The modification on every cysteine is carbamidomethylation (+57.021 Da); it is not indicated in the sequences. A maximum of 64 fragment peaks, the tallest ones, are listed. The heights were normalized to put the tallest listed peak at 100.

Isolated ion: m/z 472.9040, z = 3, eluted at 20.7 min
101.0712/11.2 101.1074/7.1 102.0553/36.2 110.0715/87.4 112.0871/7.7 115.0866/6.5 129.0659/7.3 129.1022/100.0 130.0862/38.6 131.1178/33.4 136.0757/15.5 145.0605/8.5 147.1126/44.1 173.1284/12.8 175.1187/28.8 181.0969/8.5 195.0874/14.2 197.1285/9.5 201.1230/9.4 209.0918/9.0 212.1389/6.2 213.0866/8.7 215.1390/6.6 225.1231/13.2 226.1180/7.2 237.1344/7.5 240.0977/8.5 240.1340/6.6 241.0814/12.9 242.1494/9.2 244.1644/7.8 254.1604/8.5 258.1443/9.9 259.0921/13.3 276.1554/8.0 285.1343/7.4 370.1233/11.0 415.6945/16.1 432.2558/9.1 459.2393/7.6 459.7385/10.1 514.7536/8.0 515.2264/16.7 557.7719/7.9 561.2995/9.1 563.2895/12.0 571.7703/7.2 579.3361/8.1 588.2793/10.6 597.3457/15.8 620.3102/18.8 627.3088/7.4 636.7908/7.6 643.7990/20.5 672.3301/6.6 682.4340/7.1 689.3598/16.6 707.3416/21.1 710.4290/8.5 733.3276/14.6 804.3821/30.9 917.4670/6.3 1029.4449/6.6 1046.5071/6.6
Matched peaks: 147.1126 is y1+ +K | 276.1554 is y2+ +E | 432.2558 is y3+ +R | 561.2995 is y4+ +E | 689.3598 is y5+ +Q | 804.3821 is y6+ +D | 917.4670 is y7+ +L | 459.2393 is y7++ | 1046.5071 is y8+ +E | 588.2793 is y9++ +E | 242.1494 is b2+ +LQ | 129.1022 is y1-H2O+ | 130.0862 is y1-NH3+ | 258.1443 is y2-H2O+ | 672.3301 is y5-NH3+ | 514.7536 is y8-H2O++ | 643.7990 is y10-NH3++ | 225.1231 is b2-NH3+ | 101.0712 is imm Q | 101.1074 is imm K | 102.0553 is imm E | 112.0871 is imm R-NH3
Leading candidate: LQEELDQEREK
Match confidence: secure, 99%
PTMs: none
Monoisotopic mass: 1415.6892 Da
Mass error: +0.7 ppm
Backbone bonds with an ion: 9 of 10
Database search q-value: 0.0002
Species: Sparus aurata
Measured neutral mass: 1415.690 Da

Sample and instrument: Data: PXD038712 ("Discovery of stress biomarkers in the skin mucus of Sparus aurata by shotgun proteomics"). Species of origin: Sparus aurata. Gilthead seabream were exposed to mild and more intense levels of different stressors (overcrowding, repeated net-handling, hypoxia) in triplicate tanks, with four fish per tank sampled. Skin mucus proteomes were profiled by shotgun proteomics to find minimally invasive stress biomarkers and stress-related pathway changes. Sample details: material: skin mucus; treatment: hypoxia. Digest: trypsin. Mass spectrometer used: Q Exactive.